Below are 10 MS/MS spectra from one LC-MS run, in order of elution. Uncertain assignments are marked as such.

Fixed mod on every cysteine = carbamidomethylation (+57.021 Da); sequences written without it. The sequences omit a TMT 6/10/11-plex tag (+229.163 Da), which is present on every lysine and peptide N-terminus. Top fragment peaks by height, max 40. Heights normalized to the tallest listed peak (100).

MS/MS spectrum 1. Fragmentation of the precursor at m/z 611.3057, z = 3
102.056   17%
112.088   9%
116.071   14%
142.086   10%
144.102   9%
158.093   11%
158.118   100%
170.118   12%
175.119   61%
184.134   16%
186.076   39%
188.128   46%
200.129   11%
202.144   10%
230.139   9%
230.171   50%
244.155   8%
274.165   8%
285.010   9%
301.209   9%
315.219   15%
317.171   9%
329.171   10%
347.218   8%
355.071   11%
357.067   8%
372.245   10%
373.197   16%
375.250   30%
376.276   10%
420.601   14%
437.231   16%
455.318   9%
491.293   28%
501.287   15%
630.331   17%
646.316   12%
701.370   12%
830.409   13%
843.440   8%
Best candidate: AAEEAEEARE[Methyl]QAER
Match confidence: 45%
Not ruled out: AAEEAEEAREQAE[Methyl]R [45%]
The site of the modification is ambiguous.
Source protein: Plectin (Plec, Q9QXS1)
Assignments for the leading candidate: E immonium (102.056) | R-17 immonium (112.088) | y1-17 (158.093) | y1 (175.119) | cleaved tag (230.171) | b1 (301.209) | b2 (372.245) | y7^2+ (437.231) | b3 (501.287) | b4 (630.331) | y5 (646.316) | b5 (701.370) | b6 (830.409)

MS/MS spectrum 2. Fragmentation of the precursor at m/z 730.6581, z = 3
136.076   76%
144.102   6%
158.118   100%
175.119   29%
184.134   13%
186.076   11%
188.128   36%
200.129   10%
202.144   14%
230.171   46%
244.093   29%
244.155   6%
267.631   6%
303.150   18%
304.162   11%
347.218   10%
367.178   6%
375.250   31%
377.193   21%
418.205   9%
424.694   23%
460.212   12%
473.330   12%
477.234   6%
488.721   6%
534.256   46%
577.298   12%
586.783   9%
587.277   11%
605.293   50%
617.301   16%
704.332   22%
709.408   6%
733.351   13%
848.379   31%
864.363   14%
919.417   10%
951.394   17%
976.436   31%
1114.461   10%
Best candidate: SCGAQDAGVYSCSAQNER isolated at M+1
Match confidence: 99%
Not ruled out: nothing close
PTMs: only the fixed ones; Elemental formula: C83[13C]4H138N27[15N]O34S2; Matched intensity: 58%; Cleavages seen: 15 of 17; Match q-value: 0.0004; Source protein: Striated muscle-specific serine/threonine-protein kinase (Speg, Q62407)
Assignments: Y immonium (136.076) | y1 (175.119) | cleaved tag (230.171) | int. QD (244.093) | y2 (304.162) | y3 (418.205) | b2 (477.234) | b3 (534.256) | a4 (577.298) | b4-18 (587.277) | b4 (605.293) | y5 (617.301) | y6 (704.332) | b5 (733.351) | b6 (848.379) | y7 (864.363) | b7 (919.417) | y8 (951.394) | b8 (976.436) | y9 (1114.461)

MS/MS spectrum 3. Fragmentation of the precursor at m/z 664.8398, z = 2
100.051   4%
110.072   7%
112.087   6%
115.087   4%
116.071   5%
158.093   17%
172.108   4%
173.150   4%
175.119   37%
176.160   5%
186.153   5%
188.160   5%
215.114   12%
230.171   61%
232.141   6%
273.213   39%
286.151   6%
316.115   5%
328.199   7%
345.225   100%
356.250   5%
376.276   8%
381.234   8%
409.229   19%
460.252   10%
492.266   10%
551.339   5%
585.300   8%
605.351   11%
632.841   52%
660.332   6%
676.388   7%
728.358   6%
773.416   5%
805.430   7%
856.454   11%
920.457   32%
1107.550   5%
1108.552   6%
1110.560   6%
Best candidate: YM[Dioxidation]IAEDLGR
Match confidence: 90%
Not ruled out: nothing close
PTMs: dioxidation on M2; Elemental formula: C54[13C]4H94N13[15N]O19S; Precursor mass error: +0.4 ppm; Matched intensity: 48%; Cleavages seen: 6 of 8; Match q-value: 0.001; Source protein: Titin (Ttn, A2ASS6)
Assignments: R-17 immonium (112.087) | y1-17 (158.093) | y1 (175.119) | y2-17 (215.114) | cleaved tag (230.171) | y2 (232.141) | int. AED (316.115) | y3-17 (328.199) | y3 (345.225) | y4 (460.252) | y6 (660.332) | y7 (773.416)

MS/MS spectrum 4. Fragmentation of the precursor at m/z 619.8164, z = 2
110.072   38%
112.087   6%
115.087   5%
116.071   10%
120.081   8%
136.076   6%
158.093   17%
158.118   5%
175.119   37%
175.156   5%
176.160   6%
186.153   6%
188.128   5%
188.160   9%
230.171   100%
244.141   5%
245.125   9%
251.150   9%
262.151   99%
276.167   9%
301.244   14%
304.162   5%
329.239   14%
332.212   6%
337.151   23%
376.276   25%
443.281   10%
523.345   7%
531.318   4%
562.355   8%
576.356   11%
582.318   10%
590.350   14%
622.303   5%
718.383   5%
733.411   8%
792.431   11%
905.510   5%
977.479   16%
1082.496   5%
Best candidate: VNFE[Methyl]EDSR
Match confidence: 85%
Not ruled out: nothing close
PTMs: methylation on E4; Elemental formula: C50[13C]4H84N13[15N]O19; Precursor mass error: +3.3 ppm; Matched intensity: 61%; Cleavages seen: 6 of 7; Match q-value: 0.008; Source protein: Protein transport protein Sec31A (Sec31a, Q3UPL0)
Assignments: R-17 immonium (112.087) | F immonium (120.081) | y1-17 (158.093) | y1 (175.119) | cleaved tag (230.171) | y2-18 (244.141) | y2-17 (245.125) | y2 (262.151) | a1 (301.244) | b1 (329.239) | b2 (443.281) | a3 (562.355) | b3 (590.350) | b4 (733.411) | b6 (977.479)

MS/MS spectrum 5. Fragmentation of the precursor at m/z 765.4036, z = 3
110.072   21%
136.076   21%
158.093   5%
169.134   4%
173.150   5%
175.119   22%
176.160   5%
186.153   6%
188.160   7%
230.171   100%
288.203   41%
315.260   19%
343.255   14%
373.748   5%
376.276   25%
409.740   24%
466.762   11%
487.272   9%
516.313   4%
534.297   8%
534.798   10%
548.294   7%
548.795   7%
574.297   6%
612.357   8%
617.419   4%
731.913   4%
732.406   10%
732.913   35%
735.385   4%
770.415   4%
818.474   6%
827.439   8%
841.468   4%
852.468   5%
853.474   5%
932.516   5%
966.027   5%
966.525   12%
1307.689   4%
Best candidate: EGALFAFEMLCTM[Oxidation]LGK isolated at M+2
Match confidence: 30%
Not ruled out: EGALFAFEM[Oxidation]LCTMLGK isolated at M+2 [15%]
The site of the modification is ambiguous.
Assignments for the leading candidate: cleaved tag (230.171) | y1 (376.276) | b3 (487.272) | y7^2+ (534.297) | y7^2+ M+1 (534.798) | b6 (818.474)

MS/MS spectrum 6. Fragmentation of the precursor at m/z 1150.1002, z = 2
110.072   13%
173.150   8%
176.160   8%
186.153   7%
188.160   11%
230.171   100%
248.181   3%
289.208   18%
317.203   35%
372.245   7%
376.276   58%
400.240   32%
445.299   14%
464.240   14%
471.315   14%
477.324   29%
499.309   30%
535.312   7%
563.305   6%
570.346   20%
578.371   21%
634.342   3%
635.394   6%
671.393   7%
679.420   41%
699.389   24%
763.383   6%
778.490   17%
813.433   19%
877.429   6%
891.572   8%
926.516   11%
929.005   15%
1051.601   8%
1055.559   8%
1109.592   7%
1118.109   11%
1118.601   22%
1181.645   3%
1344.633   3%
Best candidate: SM[Oxidation]VAENLEECIVTTTK
Match confidence: 99%
Not ruled out: nothing close
PTMs: oxidation on M2; Elemental formula: C91[13C]8H169N21[15N]2O34S2; Precursor mass error: +0.2 ppm; Matched intensity: 79%; Cleavages seen: 13 of 15; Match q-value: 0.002; Source protein: Titin (Ttn, A2ASS6)
Assignments: cleaved tag (230.171) | a1 (289.208) | b1 (317.203) | y1 (376.276) | b2-64 (400.240) | b2 (464.240) | y2 (477.324) | b3-64 (499.309) | a3 (535.312) | b3 (563.305) | b4-64 (570.346) | y3 (578.371) | b4 (634.342) | y4 (679.420) | b5-64 (699.389) | b5 (763.383) | y5 (778.490) | b6-64 (813.433) | b6 (877.429) | y6 (891.572) | b7-64 (926.516) | y7 (1051.601) | b8-64 (1055.559) | prec-64^2+ (1118.109) | b10-64 (1344.633)

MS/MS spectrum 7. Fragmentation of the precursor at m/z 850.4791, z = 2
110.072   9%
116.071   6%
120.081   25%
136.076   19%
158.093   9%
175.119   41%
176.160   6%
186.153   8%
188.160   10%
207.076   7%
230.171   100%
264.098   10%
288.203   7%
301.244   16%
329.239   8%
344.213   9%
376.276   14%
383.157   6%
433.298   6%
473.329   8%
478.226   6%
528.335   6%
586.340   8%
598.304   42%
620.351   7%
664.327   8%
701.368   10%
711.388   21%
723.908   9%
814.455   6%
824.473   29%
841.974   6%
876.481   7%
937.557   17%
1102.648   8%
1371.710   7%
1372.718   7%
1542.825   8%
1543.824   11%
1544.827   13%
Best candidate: VGD[Dehydrated]DLILVSVSSER
Match confidence: 45%
Not ruled out: VGDD[Dehydrated]LILVSVSSER [45%]
The site of the modification is ambiguous.
Assignments for the leading candidate: y1-17 (158.093) | y1 (175.119) | cleaved tag (230.171) | a1 (301.244) | b1 (329.239) | int. GD[Dehydrated]DL (383.157) | y4 (478.226) | b4 (598.304) | y6 (664.327) | b5 (711.388) | b6 (824.473) | y8 (876.481) | b7 (937.557) | y10 (1102.648) | y13 (1371.710) | y13 M+1 (1372.718)

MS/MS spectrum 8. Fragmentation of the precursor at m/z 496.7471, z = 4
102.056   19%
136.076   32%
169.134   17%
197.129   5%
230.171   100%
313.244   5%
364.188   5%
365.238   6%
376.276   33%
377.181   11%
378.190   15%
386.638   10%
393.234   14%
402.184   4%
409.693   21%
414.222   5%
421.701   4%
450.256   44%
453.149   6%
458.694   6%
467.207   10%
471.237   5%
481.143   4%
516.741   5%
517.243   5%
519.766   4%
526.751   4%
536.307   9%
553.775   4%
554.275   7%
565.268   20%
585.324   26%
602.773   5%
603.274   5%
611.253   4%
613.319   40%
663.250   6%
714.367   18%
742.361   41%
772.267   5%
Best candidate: YGYEIPVDMLCK + a calcium ion in place of two protons (+37.947 Da) (site open)
Match confidence: 90%
Not ruled out: nothing close
Source protein: Proteasome subunit alpha type-6 (Psma6, Q9QUM9)
Assignments: E immonium (102.056) | Y immonium (136.076) | int. PV-28 (169.134) | int. PV (197.129) | cleaved tag (230.171) | a1 (365.238) | y1 (376.276) | b1 (393.234) | b2 (450.256) | y5-17^2+ (458.694) | y5^2+ (467.207) | int. PVD[Cation:Ca]M (481.143) | y6^2+ (516.741) | y6^2+ M+1 (517.243) | y2 (536.307) | y7^2+ (565.268) | a3 (585.324) | b3 (613.319) | a4 (714.367) | b4 (742.361)

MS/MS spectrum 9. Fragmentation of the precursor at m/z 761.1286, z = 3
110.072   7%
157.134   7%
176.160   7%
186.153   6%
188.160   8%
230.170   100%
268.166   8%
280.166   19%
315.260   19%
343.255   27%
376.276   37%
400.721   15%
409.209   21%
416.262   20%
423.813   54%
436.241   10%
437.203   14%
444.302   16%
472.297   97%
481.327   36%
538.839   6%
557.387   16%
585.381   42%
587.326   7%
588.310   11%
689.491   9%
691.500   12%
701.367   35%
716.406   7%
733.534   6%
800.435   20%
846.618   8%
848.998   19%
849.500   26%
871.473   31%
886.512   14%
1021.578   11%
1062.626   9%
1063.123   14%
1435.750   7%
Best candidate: LEIPD[Dehydrated]LELADDLKK
Match confidence: 70%
Not ruled out: LEIPDLE[Dehydrated]LADDLKK [15%]
The site of the modification is ambiguous.
Source protein: Titin (Ttn, A2ASS6)
Assignments for the leading candidate: cleaved tag (230.170) | a1 (315.260) | b1 (343.255) | y1 (376.276) | y3^2+ (423.813) | int. EIPD[Dehydrated] (437.203) | a2 (444.302) | b2 (472.297) | y4^2+ (481.327) | y5^2+ (538.839) | a3 (557.387) | b3 (585.381) | y2 (733.534) | y3 (846.618) | y11^2+ (848.998) | y11^2+ M+1 (849.500) | b7 (1021.578) | b11 (1435.750)

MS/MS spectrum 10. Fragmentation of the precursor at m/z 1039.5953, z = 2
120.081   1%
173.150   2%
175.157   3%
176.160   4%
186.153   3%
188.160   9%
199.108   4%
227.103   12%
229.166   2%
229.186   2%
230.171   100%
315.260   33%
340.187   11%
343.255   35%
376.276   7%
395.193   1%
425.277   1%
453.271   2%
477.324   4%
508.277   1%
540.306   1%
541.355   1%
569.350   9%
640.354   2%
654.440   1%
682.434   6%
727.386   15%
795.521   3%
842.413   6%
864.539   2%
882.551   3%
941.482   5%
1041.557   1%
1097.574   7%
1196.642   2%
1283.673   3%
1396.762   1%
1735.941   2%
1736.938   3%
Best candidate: IPELLSVGVVDSM[Dioxidation]TK
Match confidence: 90%
Not ruled out: nothing close
PTMs: dioxidation on M13; Elemental formula: C86[13C]8H162N18[15N]2O29S; Precursor mass error: +0.7 ppm; Matched intensity: 90%; Cleavages seen: 12 of 14; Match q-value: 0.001; Source protein: Leukocyte elastase inhibitor A (Serpinb1a, Q9D154)
Assignments: int. PE-28 (199.108) | int. PE (227.103) | cleaved tag (230.171) | a1 (315.260) | int. PEL (340.187) | b1 (343.255) | y1 (376.276) | int. PELL (453.271) | y2 (477.324) | int. PELLS (540.306) | a3 (541.355) | b3 (569.350) | y3 (640.354) | a4 (654.440) | b4 (682.434) | y4 (727.386) | b5 (795.521) | y5 (842.413) | b6-18 (864.539) | b6 (882.551) | y6 (941.482) | y8 (1097.574) | y9 (1196.642) | y10 (1283.673) | y11 (1396.762) | y14 (1735.941) | y14 M+1 (1736.938)

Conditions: The material is from Mus musculus. Conditions of this sample: strain: C57BL/6 background; material: tibialis anterior muscle; health: mixed: healthy and Duchenne muscular dystrophy models; multiplexed genotypes: wild type, mdx, mdx52 (3 mice each); fraction: IEF fraction 37. Protease for the digest: trypsin. Mass spectrometer Q Exactive, fragmentation HCD.